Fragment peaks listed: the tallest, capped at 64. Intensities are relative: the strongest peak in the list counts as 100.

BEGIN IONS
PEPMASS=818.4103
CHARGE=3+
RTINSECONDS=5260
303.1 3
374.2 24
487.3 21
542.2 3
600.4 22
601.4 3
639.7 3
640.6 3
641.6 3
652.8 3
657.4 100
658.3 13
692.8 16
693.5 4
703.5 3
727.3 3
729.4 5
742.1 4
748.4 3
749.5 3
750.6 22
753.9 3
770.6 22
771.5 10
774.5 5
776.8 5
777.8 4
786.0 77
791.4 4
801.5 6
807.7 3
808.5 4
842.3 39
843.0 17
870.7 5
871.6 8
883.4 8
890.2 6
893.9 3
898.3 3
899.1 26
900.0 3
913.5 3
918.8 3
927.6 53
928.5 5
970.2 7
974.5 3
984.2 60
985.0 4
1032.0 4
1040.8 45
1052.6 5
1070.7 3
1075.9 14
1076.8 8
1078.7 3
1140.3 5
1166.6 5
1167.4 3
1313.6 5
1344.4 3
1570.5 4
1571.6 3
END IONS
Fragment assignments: 657.4: y6 | 786.0: b14++ | 984.2: b18++ | 927.6: b17++ | 1040.8: b19++ | 842.3: b15++ | 899.1: b16++ | 374.2: y3 | 750.6: b13++ | 600.4: y5 | 770.6: y7 | 487.3: y4 | 692.8: b12++ | 1075.9: b20++ | 658.3: y6 isotope | 771.5: y7 isotope | 883.4: y8 | 1052.6: b9 | 776.8: b14-H2O++ | 1166.6: b10 | 1313.6: b11 | 808.5: b7 | 601.4: y5 isotope | 303.1: y2 | 1167.4: b10 isotope
Candidate: LLDM[Oxidation]GM[Oxidation]DPFNFADALLGILAQR
Chance of being right: 99%
PTMs: oxidation on M4 and oxidation on M6
Elemental formula: C109H173N27O33S2
Theoretical neutral mass: 2452.2131 Da
Intensity explained: 78%
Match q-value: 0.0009
Neutral mass: 2452.209 Da

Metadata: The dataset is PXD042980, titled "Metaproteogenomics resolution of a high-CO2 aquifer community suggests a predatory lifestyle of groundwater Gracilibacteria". Experimental condition: organism: groundwater microbial community; material: filtered groundwater biomass; setting: high-CO2 cold-water geyser groundwater; extract: SDS protein extract, in-gel tryptic digest. Enzymatic digestion was performed using trypsin. Peptides were fragmented with CID and the spectra were recorded on LTQ Orbitrap Elite. Fragments were measured at unit resolution, so match them within 0.5 m/z.